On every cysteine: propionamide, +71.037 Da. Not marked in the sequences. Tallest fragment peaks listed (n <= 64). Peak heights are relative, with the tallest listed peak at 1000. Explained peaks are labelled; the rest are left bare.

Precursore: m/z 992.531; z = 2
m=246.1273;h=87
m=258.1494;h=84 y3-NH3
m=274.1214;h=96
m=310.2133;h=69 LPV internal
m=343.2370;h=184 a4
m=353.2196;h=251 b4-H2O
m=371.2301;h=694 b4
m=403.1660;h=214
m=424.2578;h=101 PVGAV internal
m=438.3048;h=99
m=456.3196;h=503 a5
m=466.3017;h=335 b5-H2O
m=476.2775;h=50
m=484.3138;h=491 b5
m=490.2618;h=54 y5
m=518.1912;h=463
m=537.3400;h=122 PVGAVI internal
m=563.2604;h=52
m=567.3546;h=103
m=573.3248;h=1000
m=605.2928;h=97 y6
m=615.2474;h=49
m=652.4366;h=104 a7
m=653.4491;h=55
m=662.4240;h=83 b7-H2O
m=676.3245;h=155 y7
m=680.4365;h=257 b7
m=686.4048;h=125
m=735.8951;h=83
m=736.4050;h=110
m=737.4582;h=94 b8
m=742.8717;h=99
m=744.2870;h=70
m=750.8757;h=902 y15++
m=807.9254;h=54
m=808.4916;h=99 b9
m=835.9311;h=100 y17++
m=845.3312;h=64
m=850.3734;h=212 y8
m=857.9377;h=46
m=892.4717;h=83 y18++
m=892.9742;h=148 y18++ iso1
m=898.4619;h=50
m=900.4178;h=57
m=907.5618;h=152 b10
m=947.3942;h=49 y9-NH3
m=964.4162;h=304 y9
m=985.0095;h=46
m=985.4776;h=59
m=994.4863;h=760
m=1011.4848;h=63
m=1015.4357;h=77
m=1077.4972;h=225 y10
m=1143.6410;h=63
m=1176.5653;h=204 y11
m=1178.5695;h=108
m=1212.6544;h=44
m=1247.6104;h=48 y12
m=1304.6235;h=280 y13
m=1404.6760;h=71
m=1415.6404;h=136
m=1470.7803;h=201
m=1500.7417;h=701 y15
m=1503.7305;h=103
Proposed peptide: ISLGLPVGAVINCADNTGAK
Estimated confidence: 99%
PTMs: only the fixed ones
Theoretical neutral mass: 1983.0459 Da
Source protein: Large ribosomal subunit protein uL14 (RPL23, P62829)
Position in protein: 16-35
Protein's organism: Homo sapiens
Order not shown by the fragments: I1-S2, P6-V7, N16-K20

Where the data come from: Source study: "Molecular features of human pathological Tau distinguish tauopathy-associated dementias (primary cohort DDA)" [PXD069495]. Sample source (organism): Homo sapiens. Recorded for this sample: material: cerebral cortex; clinical group: chronic traumatic encephalopathy; extract: sarkosyl-insoluble fraction. The enzyme used for digestion was trypsin. The experiment used timsTOF Pro as its mass spectrometer.